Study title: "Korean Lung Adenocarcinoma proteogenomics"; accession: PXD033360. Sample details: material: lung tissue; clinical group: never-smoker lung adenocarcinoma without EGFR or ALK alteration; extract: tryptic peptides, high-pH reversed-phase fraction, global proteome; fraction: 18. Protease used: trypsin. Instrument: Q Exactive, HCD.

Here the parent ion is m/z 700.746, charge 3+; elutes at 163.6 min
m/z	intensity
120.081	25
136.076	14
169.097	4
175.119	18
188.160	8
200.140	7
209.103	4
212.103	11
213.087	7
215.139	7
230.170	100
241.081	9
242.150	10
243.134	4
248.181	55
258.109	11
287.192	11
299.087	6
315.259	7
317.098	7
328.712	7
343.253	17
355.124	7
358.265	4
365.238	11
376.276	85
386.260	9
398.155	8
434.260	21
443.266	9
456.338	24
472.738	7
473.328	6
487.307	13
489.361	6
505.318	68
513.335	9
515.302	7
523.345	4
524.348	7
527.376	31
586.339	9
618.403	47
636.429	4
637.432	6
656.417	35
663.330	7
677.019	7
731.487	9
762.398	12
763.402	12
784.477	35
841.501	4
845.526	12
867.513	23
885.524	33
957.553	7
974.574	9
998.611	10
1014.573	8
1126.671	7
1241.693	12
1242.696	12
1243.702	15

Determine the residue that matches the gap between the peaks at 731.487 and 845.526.
The residue mass of asparagine (N) is 114.043, which matches the gap of 114.039.

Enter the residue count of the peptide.
Length: 14 residues.

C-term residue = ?
Lysine (K)

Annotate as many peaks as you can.
  376.276 y1
  505.318 y2
  618.403 y3
  731.487 y4
  845.526 y5
  974.574 y6
  343.253 b1
  456.338 b2
  527.376 b3
  656.417 b4
  784.477 b5
  885.524 b6
  998.611 b7
  1126.671 b8
  358.265 y1-H2O
  487.307 y2-H2O
  957.553 y6-NH3
  867.513 b6-H2O
  315.259 a1
  215.139 internal-TL
  242.150 internal-LQ
  243.134 internal-IE
  258.109 internal-EQ
  230.170 whole tag

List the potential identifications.
[+229.1629]-LIAEQTLQENLIEK[+229.1629] - secure, 99%